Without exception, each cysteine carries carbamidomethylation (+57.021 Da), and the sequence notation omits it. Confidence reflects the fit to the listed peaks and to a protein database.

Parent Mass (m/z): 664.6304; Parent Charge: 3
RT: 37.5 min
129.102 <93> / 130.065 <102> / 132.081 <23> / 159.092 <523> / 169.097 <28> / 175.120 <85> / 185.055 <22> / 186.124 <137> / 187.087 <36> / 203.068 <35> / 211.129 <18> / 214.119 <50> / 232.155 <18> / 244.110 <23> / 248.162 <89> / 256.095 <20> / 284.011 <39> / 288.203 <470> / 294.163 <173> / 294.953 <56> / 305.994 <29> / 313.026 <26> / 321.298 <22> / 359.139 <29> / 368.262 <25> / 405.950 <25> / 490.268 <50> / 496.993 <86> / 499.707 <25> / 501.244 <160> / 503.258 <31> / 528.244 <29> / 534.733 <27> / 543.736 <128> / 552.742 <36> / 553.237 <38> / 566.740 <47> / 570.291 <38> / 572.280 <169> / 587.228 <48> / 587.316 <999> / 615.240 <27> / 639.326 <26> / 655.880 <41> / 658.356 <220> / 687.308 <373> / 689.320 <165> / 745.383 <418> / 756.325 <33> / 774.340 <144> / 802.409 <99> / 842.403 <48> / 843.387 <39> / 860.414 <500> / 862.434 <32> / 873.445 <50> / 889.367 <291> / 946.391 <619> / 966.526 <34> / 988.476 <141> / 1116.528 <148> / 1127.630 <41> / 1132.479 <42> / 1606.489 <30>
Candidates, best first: {"RGESAADSDGWDSAPSDLR": "99%"}
Modifications: none
Formula: C80H122N26O34
Error: +3.9 ppm
Matched intensity: 73%
Protein match: PHD finger protein 23 (PHF23, Q9BUL5)
Species: Homo sapiens
Precursor neutral mass: 1990.869 Da
What each peak is:
129.102 <93> (?) / 130.065 <102> (?) / 132.081 <23> (?) / 159.092 <523> (W immonium) / 169.097 <28> (internal AP) / 175.120 <85> (y1) / 185.055 <22> (internal DS-H2O) / 186.124 <137> (?) / 187.087 <36> (?) / 203.068 <35> (internal DS) / 211.129 <18> (?) / 214.119 <50> (?) / 232.155 <18> (?) / 244.110 <23> (internal GW) / 248.162 <89> (?) / 256.095 <20> (?) / 284.011 <39> (?) / 288.203 <470> (y2) / 294.163 <173> (y5++) / 294.953 <56> (?) / 305.994 <29> (?) / 313.026 <26> (?) / 321.298 <22> (?) / 359.139 <29> (internal DGW) / 368.262 <25> (?) / 405.950 <25> (?) / 490.268 <50> (y4) / 496.993 <86> (?) / 499.707 <25> (?) / 501.244 <160> (b5) / 503.258 <31> (?) / 528.244 <29> (?) / 534.733 <27> (?) / 543.736 <128> (?) / 552.742 <36> (?) / 553.237 <38> (?) / 566.740 <47> (b11++) / 570.291 <38> (y5-NH3) / 572.280 <169> (b6) / 587.228 <48> (?) / 587.316 <999> (y5) / 615.240 <27> (b12-H2O++) / 639.326 <26> (?) / 655.880 <41> (?) / 658.356 <220> (y6) / 687.308 <373> (b7) / 689.320 <165> (?) / 745.383 <418> (y7) / 756.325 <33> (b8-H2O) / 774.340 <144> (b8) / 802.409 <99> (?) / 842.403 <48> (y8-H2O) / 843.387 <39> (y8-NH3) / 860.414 <500> (y8) / 862.434 <32> (?) / 873.445 <50> (?) / 889.367 <291> (b9) / 946.391 <619> (b10) / 966.526 <34> (?) / 988.476 <141> (?) / 1116.528 <148> (?) / 1127.630 <41> (?) / 1132.479 <42> (b11) / 1606.489 <30> (?)

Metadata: Taxon: Homo sapiens. Fragmented using HCD.